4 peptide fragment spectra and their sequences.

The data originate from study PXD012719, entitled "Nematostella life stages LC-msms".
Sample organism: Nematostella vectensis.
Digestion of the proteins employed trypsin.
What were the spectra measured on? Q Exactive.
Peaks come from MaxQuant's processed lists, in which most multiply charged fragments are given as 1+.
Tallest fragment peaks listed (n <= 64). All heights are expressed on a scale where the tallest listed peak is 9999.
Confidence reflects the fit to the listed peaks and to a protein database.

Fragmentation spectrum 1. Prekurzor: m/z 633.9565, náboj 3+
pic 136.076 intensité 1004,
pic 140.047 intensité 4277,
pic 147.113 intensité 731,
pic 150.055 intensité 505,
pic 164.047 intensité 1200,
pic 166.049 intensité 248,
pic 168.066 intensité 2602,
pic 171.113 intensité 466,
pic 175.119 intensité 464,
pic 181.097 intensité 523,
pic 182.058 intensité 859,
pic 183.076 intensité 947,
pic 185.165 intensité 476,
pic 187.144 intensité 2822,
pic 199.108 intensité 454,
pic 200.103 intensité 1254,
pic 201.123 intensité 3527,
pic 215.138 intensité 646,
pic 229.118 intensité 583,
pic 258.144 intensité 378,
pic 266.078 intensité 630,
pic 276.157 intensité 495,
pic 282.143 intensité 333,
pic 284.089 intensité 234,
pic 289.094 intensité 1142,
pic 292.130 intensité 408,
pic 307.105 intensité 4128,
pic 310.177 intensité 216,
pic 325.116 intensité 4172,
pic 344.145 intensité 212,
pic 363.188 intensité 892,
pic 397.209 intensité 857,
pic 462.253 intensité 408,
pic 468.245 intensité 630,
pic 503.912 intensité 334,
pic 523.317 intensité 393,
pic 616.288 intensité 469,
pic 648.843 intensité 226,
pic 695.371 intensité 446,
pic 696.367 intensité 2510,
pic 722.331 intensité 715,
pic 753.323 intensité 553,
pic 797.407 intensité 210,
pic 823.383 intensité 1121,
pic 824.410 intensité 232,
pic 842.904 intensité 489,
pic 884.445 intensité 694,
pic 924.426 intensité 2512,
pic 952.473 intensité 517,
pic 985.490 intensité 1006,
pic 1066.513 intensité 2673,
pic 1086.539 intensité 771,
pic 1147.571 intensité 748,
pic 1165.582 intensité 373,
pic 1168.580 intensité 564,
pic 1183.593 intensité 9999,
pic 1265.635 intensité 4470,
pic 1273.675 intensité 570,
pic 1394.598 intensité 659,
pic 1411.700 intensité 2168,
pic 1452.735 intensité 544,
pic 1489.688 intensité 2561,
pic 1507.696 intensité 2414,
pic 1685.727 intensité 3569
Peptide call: TIYQWNGKDC(cam)DKDEK
How sure: 0.90
Precursor neutral mass: 1898.848 Da
Order not fixed by the main ion series: T1-I2, Y3-Q4, W5-D13
Ion assignments:
pic 136.076 intensité 1004 (imm. Y),
pic 140.047 intensité 4277 (?),
pic 147.113 intensité 731 (y1),
pic 150.055 intensité 505 (?),
pic 164.047 intensité 1200 (?),
pic 166.049 intensité 248 (?),
pic 168.066 intensité 2602 (?),
pic 171.113 intensité 466 (?),
pic 175.119 intensité 464 (?),
pic 181.097 intensité 523 (?),
pic 182.058 intensité 859 (?),
pic 183.076 intensité 947 (?),
pic 185.165 intensité 476 (?),
pic 187.144 intensité 2822 (a2),
pic 199.108 intensité 454 (?),
pic 200.103 intensité 1254 (?),
pic 201.123 intensité 3527 (?),
pic 215.138 intensité 646 (b2),
pic 229.118 intensité 583 (?),
pic 258.144 intensité 378 (y2-H2O),
pic 266.078 intensité 630 (?),
pic 276.157 intensité 495 (y2),
pic 282.143 intensité 333 (?),
pic 284.089 intensité 234 (?),
pic 289.094 intensité 1142 (?),
pic 292.130 intensité 408 (?),
pic 307.105 intensité 4128 (?),
pic 310.177 intensité 216 (?),
pic 325.116 intensité 4172 (?),
pic 344.145 intensité 212 (?),
pic 363.188 intensité 892 (?),
pic 397.209 intensité 857 (?),
pic 462.253 intensité 408 (?),
pic 468.245 intensité 630 (?),
pic 503.912 intensité 334 (?),
pic 523.317 intensité 393 (?),
pic 616.288 intensité 469 (y5-H2O),
pic 648.843 intensité 226 (?),
pic 695.371 intensité 446 (?),
pic 696.367 intensité 2510 (?),
pic 722.331 intensité 715 (?),
pic 753.323 intensité 553 (y12-NH3²⁺),
pic 797.407 intensité 210 (?),
pic 823.383 intensité 1121 (?),
pic 824.410 intensité 232 (?),
pic 842.904 intensité 489 (?),
pic 884.445 intensité 694 (?),
pic 924.426 intensité 2512 (?),
pic 952.473 intensité 517 (?),
pic 985.490 intensité 1006 (?),
pic 1066.513 intensité 2673 (?),
pic 1086.539 intensité 771 (?),
pic 1147.571 intensité 748 (?),
pic 1165.582 intensité 373 (?),
pic 1168.580 intensité 564 (?),
pic 1183.593 intensité 9999 (?),
pic 1265.635 intensité 4470 (?),
pic 1273.675 intensité 570 (?),
pic 1394.598 intensité 659 (y11),
pic 1411.700 intensité 2168 (?),
pic 1452.735 intensité 544 (?),
pic 1489.688 intensité 2561 (?),
pic 1507.696 intensité 2414 (?),
pic 1685.727 intensité 3569 (y13)

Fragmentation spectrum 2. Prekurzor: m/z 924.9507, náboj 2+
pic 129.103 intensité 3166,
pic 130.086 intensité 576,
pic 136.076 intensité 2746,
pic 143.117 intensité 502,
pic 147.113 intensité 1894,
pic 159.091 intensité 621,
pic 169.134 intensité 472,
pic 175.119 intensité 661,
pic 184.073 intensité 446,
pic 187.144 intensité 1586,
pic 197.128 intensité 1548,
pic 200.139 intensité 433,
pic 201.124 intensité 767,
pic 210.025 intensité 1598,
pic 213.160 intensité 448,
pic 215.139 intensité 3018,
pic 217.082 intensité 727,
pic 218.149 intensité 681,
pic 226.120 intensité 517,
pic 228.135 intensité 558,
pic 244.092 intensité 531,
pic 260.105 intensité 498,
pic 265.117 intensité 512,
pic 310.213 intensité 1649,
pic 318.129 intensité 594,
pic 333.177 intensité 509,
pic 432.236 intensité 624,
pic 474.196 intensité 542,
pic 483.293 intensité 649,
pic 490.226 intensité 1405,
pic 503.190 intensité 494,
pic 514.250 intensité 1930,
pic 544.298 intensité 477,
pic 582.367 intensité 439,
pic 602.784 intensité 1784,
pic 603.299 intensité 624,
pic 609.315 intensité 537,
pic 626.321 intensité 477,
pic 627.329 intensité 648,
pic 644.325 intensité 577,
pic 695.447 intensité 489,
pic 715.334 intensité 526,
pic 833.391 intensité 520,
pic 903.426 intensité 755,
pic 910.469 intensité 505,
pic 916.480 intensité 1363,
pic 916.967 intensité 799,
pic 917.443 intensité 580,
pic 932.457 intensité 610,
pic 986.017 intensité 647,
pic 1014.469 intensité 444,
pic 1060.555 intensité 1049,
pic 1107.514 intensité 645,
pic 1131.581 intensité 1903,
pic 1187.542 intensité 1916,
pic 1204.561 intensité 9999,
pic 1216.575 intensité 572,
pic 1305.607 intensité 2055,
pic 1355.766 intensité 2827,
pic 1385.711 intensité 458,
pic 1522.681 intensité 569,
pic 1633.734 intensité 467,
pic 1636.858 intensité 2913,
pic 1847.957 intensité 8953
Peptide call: LTITDTPGFGDQINNDK
How sure: 0.99
Precursor neutral mass: 1847.887 Da
Order not fixed by the main ion series: L1-T2, I3-D5, G8-F9, G10-I13, N14-D16
Ion assignments:
pic 129.103 intensité 3166 (y1-H2O),
pic 130.086 intensité 576 (y1-NH3),
pic 136.076 intensité 2746 (?),
pic 143.117 intensité 502 (?),
pic 147.113 intensité 1894 (y1),
pic 159.091 intensité 621 (?),
pic 169.134 intensité 472 (?),
pic 175.119 intensité 661 (?),
pic 184.073 intensité 446 (?),
pic 187.144 intensité 1586 (a2),
pic 197.128 intensité 1548 (b2-H2O),
pic 200.139 intensité 433 (?),
pic 201.124 intensité 767 (?),
pic 210.025 intensité 1598 (?),
pic 213.160 intensité 448 (?),
pic 215.139 intensité 3018 (b2),
pic 217.082 intensité 727 (?),
pic 218.149 intensité 681 (?),
pic 226.120 intensité 517 (?),
pic 228.135 intensité 558 (?),
pic 244.092 intensité 531 (?),
pic 260.105 intensité 498 (?),
pic 265.117 intensité 512 (?),
pic 310.213 intensité 1649 (b3-H2O),
pic 318.129 intensité 594 (int. TDT),
pic 333.177 intensité 509 (?),
pic 432.236 intensité 624 (?),
pic 474.196 intensité 542 (int. PGFGD),
pic 483.293 intensité 649 (?),
pic 490.226 intensité 1405 (y4),
pic 503.190 intensité 494 (?),
pic 514.250 intensité 1930 (?),
pic 544.298 intensité 477 (b5),
pic 582.367 intensité 439 (?),
pic 602.784 intensité 1784 (y11²⁺),
pic 603.299 intensité 624 (?),
pic 609.315 intensité 537 (?),
pic 626.321 intensité 477 (?),
pic 627.329 intensité 648 (b6-H2O),
pic 644.325 intensité 577 (?),
pic 695.447 intensité 489 (?),
pic 715.334 intensité 526 (?),
pic 833.391 intensité 520 (?),
pic 903.426 intensité 755 (y8),
pic 910.469 intensité 505 (?),
pic 916.480 intensité 1363 (?),
pic 916.967 intensité 799 (?),
pic 917.443 intensité 580 (?),
pic 932.457 intensité 610 (?),
pic 986.017 intensité 647 (?),
pic 1014.469 intensité 444 (?),
pic 1060.555 intensité 1049 (?),
pic 1107.514 intensité 645 (y10),
pic 1131.581 intensité 1903 (?),
pic 1187.542 intensité 1916 (y11-NH3),
pic 1204.561 intensité 9999 (y11),
pic 1216.575 intensité 572 (?),
pic 1305.607 intensité 2055 (y12),
pic 1355.766 intensité 2827 (?),
pic 1385.711 intensité 458 (?),
pic 1522.681 intensité 569 (?),
pic 1633.734 intensité 467 (?),
pic 1636.858 intensité 2913 (?),
pic 1847.957 intensité 8953 (?)

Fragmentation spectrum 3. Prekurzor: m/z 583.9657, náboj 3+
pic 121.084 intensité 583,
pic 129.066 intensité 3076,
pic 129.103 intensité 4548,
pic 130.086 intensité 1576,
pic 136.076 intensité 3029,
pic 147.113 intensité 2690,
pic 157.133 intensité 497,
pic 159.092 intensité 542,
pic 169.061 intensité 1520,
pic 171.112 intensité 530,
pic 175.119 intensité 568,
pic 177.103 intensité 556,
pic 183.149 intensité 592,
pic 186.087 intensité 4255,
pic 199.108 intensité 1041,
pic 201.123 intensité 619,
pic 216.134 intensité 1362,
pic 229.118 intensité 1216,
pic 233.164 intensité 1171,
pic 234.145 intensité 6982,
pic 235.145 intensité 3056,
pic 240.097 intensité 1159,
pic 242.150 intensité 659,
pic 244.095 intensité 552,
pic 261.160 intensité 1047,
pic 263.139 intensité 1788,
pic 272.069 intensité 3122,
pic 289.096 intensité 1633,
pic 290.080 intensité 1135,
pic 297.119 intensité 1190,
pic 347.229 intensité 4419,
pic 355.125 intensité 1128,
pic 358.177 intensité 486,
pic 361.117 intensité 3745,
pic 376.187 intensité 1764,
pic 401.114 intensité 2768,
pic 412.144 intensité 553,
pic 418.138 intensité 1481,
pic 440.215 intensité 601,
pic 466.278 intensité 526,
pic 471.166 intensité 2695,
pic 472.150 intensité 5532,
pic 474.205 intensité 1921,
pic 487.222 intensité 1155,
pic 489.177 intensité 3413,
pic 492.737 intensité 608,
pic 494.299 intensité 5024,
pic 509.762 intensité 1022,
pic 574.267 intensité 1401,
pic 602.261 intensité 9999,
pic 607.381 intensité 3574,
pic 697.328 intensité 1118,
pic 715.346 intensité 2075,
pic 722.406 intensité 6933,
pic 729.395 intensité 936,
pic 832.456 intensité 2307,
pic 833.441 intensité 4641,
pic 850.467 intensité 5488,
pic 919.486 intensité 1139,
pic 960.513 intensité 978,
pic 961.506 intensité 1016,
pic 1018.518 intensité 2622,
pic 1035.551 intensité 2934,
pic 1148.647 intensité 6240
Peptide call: QC(cam)EALLGQQDLFLSK
How sure: 0.99
Precursor neutral mass: 1748.875 Da
Order not fixed by the main ion series: Q1-C2, G7-Q8
Ion assignments:
pic 121.084 intensité 583 (?),
pic 129.066 intensité 3076 (?),
pic 129.103 intensité 4548 (y1-H2O),
pic 130.086 intensité 1576 (y1-NH3),
pic 136.076 intensité 3029 (?),
pic 147.113 intensité 2690 (y1),
pic 157.133 intensité 497 (?),
pic 159.092 intensité 542 (?),
pic 169.061 intensité 1520 (?),
pic 171.112 intensité 530 (int. LG),
pic 175.119 intensité 568 (?),
pic 177.103 intensité 556 (?),
pic 183.149 intensité 592 (?),
pic 186.087 intensité 4255 (int. GQ),
pic 199.108 intensité 1041 (?),
pic 201.123 intensité 619 (int. LS),
pic 216.134 intensité 1362 (y2-H2O),
pic 229.118 intensité 1216 (int. DL),
pic 233.164 intensité 1171 (int. LF-CO),
pic 234.145 intensité 6982 (y2),
pic 235.145 intensité 3056 (?),
pic 240.097 intensité 1159 (?),
pic 242.150 intensité 659 (?),
pic 244.095 intensité 552 (int. QD),
pic 261.160 intensité 1047 (int. LF),
pic 263.139 intensité 1788 (?),
pic 272.069 intensité 3122 (b2-NH3),
pic 289.096 intensité 1633 (b2),
pic 290.080 intensité 1135 (int. C(cam)E),
pic 297.119 intensité 1190 (?),
pic 347.229 intensité 4419 (y3),
pic 355.125 intensité 1128 (?),
pic 358.177 intensité 486 (?),
pic 361.117 intensité 3745 (int. C(cam)EA),
pic 376.187 intensité 1764 (int. DLF),
pic 401.114 intensité 2768 (b3-NH3),
pic 412.144 intensité 553 (?),
pic 418.138 intensité 1481 (b3),
pic 440.215 intensité 601 (?),
pic 466.278 intensité 526 (?),
pic 471.166 intensité 2695 (b4-H2O),
pic 472.150 intensité 5532 (b4-NH3),
pic 474.205 intensité 1921 (int. C(cam)EAL),
pic 487.222 intensité 1155 (?),
pic 489.177 intensité 3413 (b4),
pic 492.737 intensité 608 (?),
pic 494.299 intensité 5024 (y4),
pic 509.762 intensité 1022 (y9-NH3²⁺),
pic 574.267 intensité 1401 (a5),
pic 602.261 intensité 9999 (b5),
pic 607.381 intensité 3574 (y5),
pic 697.328 intensité 1118 (b6-H2O),
pic 715.346 intensité 2075 (b6),
pic 722.406 intensité 6933 (y6),
pic 729.395 intensité 936 (?),
pic 832.456 intensité 2307 (y7-H2O),
pic 833.441 intensité 4641 (y7-NH3),
pic 850.467 intensité 5488 (y7),
pic 919.486 intensité 1139 (?),
pic 960.513 intensité 978 (y8-H2O),
pic 961.506 intensité 1016 (y8-NH3),
pic 1018.518 intensité 2622 (y9-NH3),
pic 1035.551 intensité 2934 (y9),
pic 1148.647 intensité 6240 (?)

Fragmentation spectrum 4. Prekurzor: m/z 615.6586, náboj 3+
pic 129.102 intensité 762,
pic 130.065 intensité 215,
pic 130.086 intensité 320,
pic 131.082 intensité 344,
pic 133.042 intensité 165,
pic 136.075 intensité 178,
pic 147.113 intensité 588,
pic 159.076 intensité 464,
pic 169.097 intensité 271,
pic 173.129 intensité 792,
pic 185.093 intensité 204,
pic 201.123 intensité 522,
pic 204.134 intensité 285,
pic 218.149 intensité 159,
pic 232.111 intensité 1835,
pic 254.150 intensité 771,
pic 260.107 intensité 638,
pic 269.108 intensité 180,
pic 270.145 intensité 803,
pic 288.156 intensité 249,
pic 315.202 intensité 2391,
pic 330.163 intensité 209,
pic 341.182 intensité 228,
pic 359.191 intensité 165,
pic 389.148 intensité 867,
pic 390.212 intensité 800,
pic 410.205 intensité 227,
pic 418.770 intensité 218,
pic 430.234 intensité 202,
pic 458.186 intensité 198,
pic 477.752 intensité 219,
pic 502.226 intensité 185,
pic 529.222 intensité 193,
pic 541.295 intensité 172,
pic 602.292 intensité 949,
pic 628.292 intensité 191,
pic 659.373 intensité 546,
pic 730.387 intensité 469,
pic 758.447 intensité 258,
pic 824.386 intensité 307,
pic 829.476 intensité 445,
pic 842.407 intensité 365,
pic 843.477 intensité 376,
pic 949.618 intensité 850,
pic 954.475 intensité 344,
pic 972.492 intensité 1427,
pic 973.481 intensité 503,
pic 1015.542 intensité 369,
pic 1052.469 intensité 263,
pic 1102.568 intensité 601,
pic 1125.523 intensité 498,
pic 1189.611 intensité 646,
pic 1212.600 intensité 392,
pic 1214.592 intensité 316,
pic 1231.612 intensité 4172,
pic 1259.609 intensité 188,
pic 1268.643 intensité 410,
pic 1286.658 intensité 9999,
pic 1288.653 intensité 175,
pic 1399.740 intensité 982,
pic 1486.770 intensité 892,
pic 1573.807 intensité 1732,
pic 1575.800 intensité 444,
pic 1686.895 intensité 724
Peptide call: ASLSSLPSSGEAVTKDPAK
How sure: 0.99
Precursor neutral mass: 1843.954 Da
Order not fixed by the main ion series: A1-S2, G10-E11, T14-K15
Ion assignments:
pic 129.102 intensité 762 (y1-H2O),
pic 130.065 intensité 215 (?),
pic 130.086 intensité 320 (y1-NH3),
pic 131.082 intensité 344 (a2),
pic 133.042 intensité 165 (?),
pic 136.075 intensité 178 (?),
pic 147.113 intensité 588 (y1),
pic 159.076 intensité 464 (b2),
pic 169.097 intensité 271 (int. PA),
pic 173.129 intensité 792 (?),
pic 185.093 intensité 204 (int. PS),
pic 201.123 intensité 522 (y2-NH3),
pic 204.134 intensité 285 (?),
pic 218.149 intensité 159 (y2),
pic 232.111 intensité 1835 (?),
pic 254.150 intensité 771 (b3-H2O),
pic 260.107 intensité 638 (?),
pic 269.108 intensité 180 (?),
pic 270.145 intensité 803 (int. SLS-H2O),
pic 288.156 intensité 249 (int. SLS),
pic 315.202 intensité 2391 (y3),
pic 330.163 intensité 209 (?),
pic 341.182 intensité 228 (b4-H2O),
pic 359.191 intensité 165 (b4),
pic 389.148 intensité 867 (?),
pic 390.212 intensité 800 (?),
pic 410.205 intensité 227 (?),
pic 418.770 intensité 218 (?),
pic 430.234 intensité 202 (y4),
pic 458.186 intensité 198 (int. PSSGE),
pic 477.752 intensité 219 (?),
pic 502.226 intensité 185 (?),
pic 529.222 intensité 193 (int. PSSGEA),
pic 541.295 intensité 172 (b6-H2O),
pic 602.292 intensité 949 (?),
pic 628.292 intensité 191 (?),
pic 659.373 intensité 546 (y6),
pic 730.387 intensité 469 (?),
pic 758.447 intensité 258 (y7),
pic 824.386 intensité 307 (?),
pic 829.476 intensité 445 (y8),
pic 842.407 intensité 365 (?),
pic 843.477 intensité 376 (?),
pic 949.618 intensité 850 (?),
pic 954.475 intensité 344 (?),
pic 972.492 intensité 1427 (?),
pic 973.481 intensité 503 (?),
pic 1015.542 intensité 369 (y10),
pic 1052.469 intensité 263 (?),
pic 1102.568 intensité 601 (y11),
pic 1125.523 intensité 498 (?),
pic 1189.611 intensité 646 (y12),
pic 1212.600 intensité 392 (?),
pic 1214.592 intensité 316 (?),
pic 1231.612 intensité 4172 (?),
pic 1259.609 intensité 188 (?),
pic 1268.643 intensité 410 (y13-H2O),
pic 1286.658 intensité 9999 (y13),
pic 1288.653 intensité 175 (?),
pic 1399.740 intensité 982 (y14),
pic 1486.770 intensité 892 (y15),
pic 1573.807 intensité 1732 (y16),
pic 1575.800 intensité 444 (?),
pic 1686.895 intensité 724 (y17)